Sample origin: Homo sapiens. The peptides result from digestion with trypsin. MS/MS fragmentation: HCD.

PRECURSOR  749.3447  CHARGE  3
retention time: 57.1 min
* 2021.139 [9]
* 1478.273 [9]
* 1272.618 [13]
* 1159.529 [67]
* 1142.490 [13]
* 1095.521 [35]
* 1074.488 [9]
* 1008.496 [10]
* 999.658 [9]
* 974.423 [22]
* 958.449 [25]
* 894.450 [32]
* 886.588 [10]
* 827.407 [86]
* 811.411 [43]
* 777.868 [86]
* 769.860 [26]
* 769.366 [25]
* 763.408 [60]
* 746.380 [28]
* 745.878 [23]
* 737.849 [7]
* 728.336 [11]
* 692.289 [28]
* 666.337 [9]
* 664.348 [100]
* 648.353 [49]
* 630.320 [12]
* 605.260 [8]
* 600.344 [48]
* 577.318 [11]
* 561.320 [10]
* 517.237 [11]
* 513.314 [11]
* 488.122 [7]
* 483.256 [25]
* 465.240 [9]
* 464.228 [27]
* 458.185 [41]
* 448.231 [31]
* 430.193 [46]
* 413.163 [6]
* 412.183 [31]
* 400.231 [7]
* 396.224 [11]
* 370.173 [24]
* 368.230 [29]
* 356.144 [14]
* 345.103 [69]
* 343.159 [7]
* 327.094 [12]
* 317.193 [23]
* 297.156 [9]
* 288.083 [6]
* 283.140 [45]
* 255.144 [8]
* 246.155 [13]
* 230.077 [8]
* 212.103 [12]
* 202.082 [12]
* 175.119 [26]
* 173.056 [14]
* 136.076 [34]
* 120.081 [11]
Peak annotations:
m/z 664.348: y6
m/z 827.407: y7
m/z 777.868: y15++
m/z 345.103: b4
m/z 1159.529: y10
m/z 763.408: y7-CH4SO
m/z 600.344: y6-CH4SO
m/z 430.193: a5
m/z 283.140: int. PGGA
m/z 458.185: b5
m/z 1095.521: y10-CH4SO
m/z 136.076: immonium Y
m/z 894.450: y8-CH4SO
m/z 746.380: y15-CH4SO++ isotope
m/z 692.289: b7
m/z 464.228: y4
m/z 175.119: y1
m/z 483.256: int. PGGAIS
m/z 958.449: y8
m/z 769.366: y15-NH3++
m/z 317.193: y3
m/z 745.878: y15-CH4SO++
m/z 974.423: b11
m/z 173.056: b2
m/z 1142.490: y10-NH3
m/z 1272.618: y11
m/z 246.155: y2
m/z 212.103: int. PGG
m/z 327.094: b4-H2O
m/z 202.082: int. SN
m/z 120.081: immonium F
m/z 513.314: y5-CH4SO
m/z 577.318: y5
m/z 396.224: int. PGGAI
m/z 1008.496: y9-CH4SO
m/z 605.260: b6
m/z 230.077: int. GDG
m/z 400.231: y4-CH4SO
m/z 343.159: int. GDGI
m/z 288.083: b3
Putative peptide: DGDGIFSPGGAISNMYSIM[Oxidation]AAR (prob. 0.50); DGDGIFSPGGAISNM[Oxidation]YSIMAAR (prob. 0.50)
Positional isomers that this scan does not fully resolve.
From protein: Glutamate decarboxylase 1 (GAD1, Q99259)
Location: 243-264
Species: Homo sapiens
Neutral mass: 2245.012 Da